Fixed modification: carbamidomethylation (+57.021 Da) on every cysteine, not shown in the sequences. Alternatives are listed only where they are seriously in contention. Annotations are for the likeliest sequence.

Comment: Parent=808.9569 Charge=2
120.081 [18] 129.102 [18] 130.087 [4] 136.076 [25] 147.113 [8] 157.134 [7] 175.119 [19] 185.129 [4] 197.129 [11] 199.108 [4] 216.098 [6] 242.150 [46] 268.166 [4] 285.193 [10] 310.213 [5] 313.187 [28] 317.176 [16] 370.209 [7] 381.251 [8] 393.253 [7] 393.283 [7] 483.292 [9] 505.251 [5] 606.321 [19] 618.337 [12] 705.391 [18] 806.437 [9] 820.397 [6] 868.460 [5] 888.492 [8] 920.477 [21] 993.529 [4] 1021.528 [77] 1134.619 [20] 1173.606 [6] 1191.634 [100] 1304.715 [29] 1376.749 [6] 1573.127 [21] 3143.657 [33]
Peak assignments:
157.134 → int(AL-CO)
175.119 → y1
185.129 → int(AL)
216.098 → int(TN)
242.150 → b3
285.193 → a4
313.187 → b4
483.292 → b6
606.321 → y6
705.391 → y7
806.437 → y8
920.477 → y9
1021.528 → y10
1134.619 → y11
1191.634 → y12
1304.715 → y13
ID: GALALGITNTVGSSISR
P(correct): 90%
PTMs: none
Calculated mass: 1615.8893 Da
Error: +6.1 ppm
Matched intensity: 63%
Backbone bonds with an ion: 10 of 16
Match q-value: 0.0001
Taxon: Schistosoma mansoni
Observed mass: 1615.899 Da
Order taken from the database: G1-L3, G12-S16

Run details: The biological material was derived from Schistosoma mansoni. Sample details: material: esophageal fragment; time: adult, 45 days after mouse infection. Peptides were generated by digestion with trypsin.